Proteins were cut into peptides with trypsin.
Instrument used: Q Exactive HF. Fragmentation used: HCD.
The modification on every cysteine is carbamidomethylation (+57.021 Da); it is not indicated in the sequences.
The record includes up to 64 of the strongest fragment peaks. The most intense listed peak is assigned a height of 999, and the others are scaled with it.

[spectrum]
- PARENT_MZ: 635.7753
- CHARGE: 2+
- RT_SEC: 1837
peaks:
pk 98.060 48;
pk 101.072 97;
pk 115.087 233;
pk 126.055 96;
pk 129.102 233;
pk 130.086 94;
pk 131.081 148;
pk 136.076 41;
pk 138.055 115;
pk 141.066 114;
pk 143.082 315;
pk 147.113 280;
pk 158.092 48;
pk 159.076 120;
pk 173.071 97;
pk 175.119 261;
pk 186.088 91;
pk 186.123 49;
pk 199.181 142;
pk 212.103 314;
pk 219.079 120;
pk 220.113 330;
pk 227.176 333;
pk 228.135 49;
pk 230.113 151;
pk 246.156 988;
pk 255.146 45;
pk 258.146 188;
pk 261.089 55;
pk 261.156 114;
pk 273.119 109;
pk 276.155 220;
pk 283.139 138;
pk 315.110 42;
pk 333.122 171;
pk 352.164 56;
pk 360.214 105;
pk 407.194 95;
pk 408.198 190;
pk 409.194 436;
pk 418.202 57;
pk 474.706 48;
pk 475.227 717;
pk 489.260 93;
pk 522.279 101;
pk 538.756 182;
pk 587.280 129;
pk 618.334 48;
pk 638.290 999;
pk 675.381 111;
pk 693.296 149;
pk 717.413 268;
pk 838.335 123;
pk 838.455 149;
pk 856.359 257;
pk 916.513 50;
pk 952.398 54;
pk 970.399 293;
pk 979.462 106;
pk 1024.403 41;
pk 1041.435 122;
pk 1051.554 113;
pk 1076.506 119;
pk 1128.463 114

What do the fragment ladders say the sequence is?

A precursor at m/z 635.7753 with charge 2+ means a neutral mass of 1269.536 Da.

For the y series, read from the C-terminus and start from water plus a proton (19.018):
y1 175.119: +156.101 = R
y2 246.156: +71.037 = A
y4 418.202: +172.046 = tentatively D + G, order unknown
y5 475.227: +57.025 = G
y6 638.290: +163.063 = Y
y ion 856.359: +218.069 = tentatively A + M(+15.99), or M + S, order unknown
y ion 970.399: +114.040 = N
y ion 1041.435: +71.036 = A
y ion 1128.463: +87.028 = S
Beyond the last y ion, up to the whole peptide (MH+): 142.08 = a mass that would fit A + A

The b series is read from the N-terminus and starts from a proton (1.007):
b2 143.082: +142.075 = a mass that would fit A + A
b3 230.113: +87.031 = S

Reading, N- to C-terminus: <gap 142.075>SAN<gap 218.069>YG<gap 172.046>AR (unresolved stretches are given as masses).

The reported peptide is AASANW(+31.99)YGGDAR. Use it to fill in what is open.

142.075: AA, 142.074 by calculation
218.069: W(+31.99), 218.069 by calculation
172.046: GD, 172.048 by calculation
Whole peptide: calculated 1269.537 Da, measured 1269.536.

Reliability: very likely
Peaks accounted for: {"y1+": 175.119, "y2+": 246.156, "y4+": 418.202, "y5+": 475.227, "y6+": 638.290, "y7+": 856.359, "y8+": 970.399, "y9+": 1041.435, "y10+": 1128.463, "b2+": 143.082, "b3+": 230.113, "y1-NH3+": 158.092, "y8-H2O+": 952.398, "y9-NH3+": 1024.403, "b3-H2O+": 212.103, "b4-H2O+": 283.139, "a2+": 115.087, "int. AS-CO": 131.081, "int. AS-H2O": 141.066, "int. AS": 159.076, "int. AN": 186.088, "int. SAN": 273.119, "int. NW(+31.99)": 333.122, "imm. Y": 136.076}